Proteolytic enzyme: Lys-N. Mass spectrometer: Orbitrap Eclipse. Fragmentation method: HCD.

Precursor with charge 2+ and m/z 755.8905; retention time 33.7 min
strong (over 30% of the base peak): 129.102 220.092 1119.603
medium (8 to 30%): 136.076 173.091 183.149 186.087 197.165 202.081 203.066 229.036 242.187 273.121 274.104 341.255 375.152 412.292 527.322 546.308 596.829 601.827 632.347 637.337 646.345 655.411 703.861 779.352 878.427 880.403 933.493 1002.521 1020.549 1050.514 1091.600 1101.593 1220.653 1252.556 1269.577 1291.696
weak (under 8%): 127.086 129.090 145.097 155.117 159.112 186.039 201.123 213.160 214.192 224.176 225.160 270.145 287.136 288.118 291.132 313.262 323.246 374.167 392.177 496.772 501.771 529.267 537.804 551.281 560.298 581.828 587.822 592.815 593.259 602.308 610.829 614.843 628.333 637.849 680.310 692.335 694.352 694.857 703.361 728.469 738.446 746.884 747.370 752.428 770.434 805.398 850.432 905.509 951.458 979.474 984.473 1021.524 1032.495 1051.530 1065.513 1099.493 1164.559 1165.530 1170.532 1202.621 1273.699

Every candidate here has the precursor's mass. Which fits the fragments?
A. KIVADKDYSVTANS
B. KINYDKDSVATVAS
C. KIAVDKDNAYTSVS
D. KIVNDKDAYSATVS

A
Count of matched b and y ions: 22 for A, 3 for B, 9 for C and 5 for D.

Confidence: 99%
Interpreted peaks:
imm Y	136.076
int(TA-CO)	145.097
int(TA)	173.091
int(AN)	186.087
int(VT)	201.123
y2-H2O	202.081
y2-NH3	203.066
int(IV)	213.160
a2	214.192
y2	220.092
b2-H2O	224.176
b2-NH3	225.160
b2	242.187
y3-H2O	273.121
y3-NH3	274.104
int(TAN)	287.136
y3	291.132
a3	313.262
b3-H2O	323.246
b3	341.255
y4-H2O	374.167
y4-NH3	375.152
y4	392.177
b4	412.292
b9-H2O(2+)	501.771
b5	527.322
b10(2+)	560.298
b11-H2O(2+)	601.827
b11-NH3(2+)	602.308
b11(2+)	610.829
b12-H2O(2+)	637.337
b12(2+)	646.345
b6	655.411
b13-H2O(2+)	694.352
b13-NH3(2+)	694.857
b13(2+)	703.361
prec-H2O(2+)	746.884
prec-NH3(2+)	747.370
b7-H2O	752.428
b7	770.434
a8	905.509
b8	933.493
y9	984.473
b9-H2O	1002.521
b9	1020.549
y10	1099.493
b10-H2O	1101.593
b10	1119.603
y11	1170.532
b11-H2O	1202.621
b11	1220.653
y12-NH3	1252.556
y12	1269.577
b12-H2O	1273.699
b12	1291.696